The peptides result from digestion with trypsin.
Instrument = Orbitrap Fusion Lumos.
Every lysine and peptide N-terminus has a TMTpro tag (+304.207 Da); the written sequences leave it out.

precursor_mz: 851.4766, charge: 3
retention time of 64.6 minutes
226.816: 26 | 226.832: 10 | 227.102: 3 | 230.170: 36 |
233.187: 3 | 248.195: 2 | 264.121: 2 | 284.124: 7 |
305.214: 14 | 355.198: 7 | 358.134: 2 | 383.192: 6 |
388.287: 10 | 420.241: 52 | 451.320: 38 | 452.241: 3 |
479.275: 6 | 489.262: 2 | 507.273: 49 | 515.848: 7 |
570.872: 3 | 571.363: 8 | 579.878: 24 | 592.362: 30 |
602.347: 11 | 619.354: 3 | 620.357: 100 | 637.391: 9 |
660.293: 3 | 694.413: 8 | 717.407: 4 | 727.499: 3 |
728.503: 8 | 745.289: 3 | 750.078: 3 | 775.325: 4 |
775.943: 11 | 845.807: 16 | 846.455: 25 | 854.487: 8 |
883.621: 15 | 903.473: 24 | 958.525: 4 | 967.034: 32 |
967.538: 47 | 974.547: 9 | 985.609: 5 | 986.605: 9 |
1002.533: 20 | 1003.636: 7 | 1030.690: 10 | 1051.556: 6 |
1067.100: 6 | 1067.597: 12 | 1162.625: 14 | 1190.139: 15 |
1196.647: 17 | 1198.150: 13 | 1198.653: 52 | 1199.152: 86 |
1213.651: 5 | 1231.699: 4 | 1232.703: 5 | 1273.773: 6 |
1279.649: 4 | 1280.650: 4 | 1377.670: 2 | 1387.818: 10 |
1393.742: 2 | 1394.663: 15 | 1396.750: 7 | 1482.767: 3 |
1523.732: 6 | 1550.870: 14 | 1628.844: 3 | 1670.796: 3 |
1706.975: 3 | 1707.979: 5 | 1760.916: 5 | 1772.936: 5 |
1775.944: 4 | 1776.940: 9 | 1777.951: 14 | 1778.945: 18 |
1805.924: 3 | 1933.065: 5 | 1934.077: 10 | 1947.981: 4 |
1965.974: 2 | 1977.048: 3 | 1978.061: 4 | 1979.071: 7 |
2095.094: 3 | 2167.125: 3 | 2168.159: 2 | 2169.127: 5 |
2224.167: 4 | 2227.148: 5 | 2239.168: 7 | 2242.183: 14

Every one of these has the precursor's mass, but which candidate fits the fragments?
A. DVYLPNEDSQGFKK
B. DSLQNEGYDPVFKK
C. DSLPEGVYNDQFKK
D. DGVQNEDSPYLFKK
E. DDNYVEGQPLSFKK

Selected: C, DSLPEGVYNDQFKK. b and y ions matched to peaks: 7 for A, 11 for B, 25 for C, 7 for D and 7 for E.

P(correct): 0.99
Interpreted peaks: 227.102 -> int. PE; 284.124 -> int. PEG; 305.214 -> tag ion; 358.134 -> int. NDQ; 383.192 -> int. PEGV; 420.241 -> b1; 451.320 -> y1; 479.275 -> a2; 489.262 -> b2-H2O; 507.273 -> b2; 515.848 -> y3++; 571.363 -> y4-NH3++; 579.878 -> y4++; 592.362 -> a3; 602.347 -> b3-H2O; 620.357 -> b3; 637.391 -> y5++; 694.413 -> y6++; 717.407 -> b4; 775.943 -> y7++; 845.807 -> precursor-NH3+++; 846.455 -> b5; 883.621 -> y2; 903.473 -> b6; 958.525 -> y11-NH3++; 967.034 -> y11++; 967.538 -> y11++ 13C; 974.547 -> a7; 1002.533 -> b7; 1030.690 -> y3; 1051.556 -> b13++; 1067.100 -> y13++; 1067.597 -> y13++ 13C; 1273.773 -> y5; 1279.649 -> b9; 1280.650 -> b9 13C; 1387.818 -> y6; 1394.663 -> b10; 1550.870 -> y7; 1706.975 -> y9; 1707.979 -> y9 13C; 1933.065 -> y11; 1934.077 -> y11 13C